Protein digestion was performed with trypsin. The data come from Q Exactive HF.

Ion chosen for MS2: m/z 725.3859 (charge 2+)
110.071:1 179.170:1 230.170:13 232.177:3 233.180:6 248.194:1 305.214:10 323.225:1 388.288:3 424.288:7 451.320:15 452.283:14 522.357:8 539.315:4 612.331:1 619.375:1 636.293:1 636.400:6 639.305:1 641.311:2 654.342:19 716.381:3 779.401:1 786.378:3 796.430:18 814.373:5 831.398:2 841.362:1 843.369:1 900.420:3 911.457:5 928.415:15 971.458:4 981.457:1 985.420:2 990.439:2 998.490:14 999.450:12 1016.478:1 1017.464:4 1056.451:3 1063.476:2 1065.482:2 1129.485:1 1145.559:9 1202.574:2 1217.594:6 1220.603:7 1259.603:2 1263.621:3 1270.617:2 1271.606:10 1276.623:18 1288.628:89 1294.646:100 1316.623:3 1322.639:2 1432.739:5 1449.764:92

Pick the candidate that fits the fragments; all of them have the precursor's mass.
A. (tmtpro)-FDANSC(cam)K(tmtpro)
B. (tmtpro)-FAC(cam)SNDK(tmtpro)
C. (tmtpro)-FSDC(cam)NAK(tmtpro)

C; (tmtpro)-FSDC(cam)NAK(tmtpro). b and y ions that find a matching peak: 4 for A, 4 for B and 12 for C.

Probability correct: 0.99
Labelled peaks: 451.320 is y1 +K(tmtpro), 522.357 is y2 +A, 636.400 is y3 +N, 796.430 is y4 +C(cam), 911.457 is y5 +D, 998.490 is y6 +S, 452.283 is b1 +(tmtpro)-F, 539.315 is b2 +S, 654.342 is b3 +D, 814.373 is b4 +C(cam), 928.415 is b5 +N, 999.450 is b6 +A, 619.375 is y3-NH3, 779.401 is y4-NH3, 424.288 is a1, 786.378 is a4, 900.420 is a5, 971.458 is a6, 716.381 is precursor-H2O²⁺, 1449.764 is precursor, 305.214 is intact tag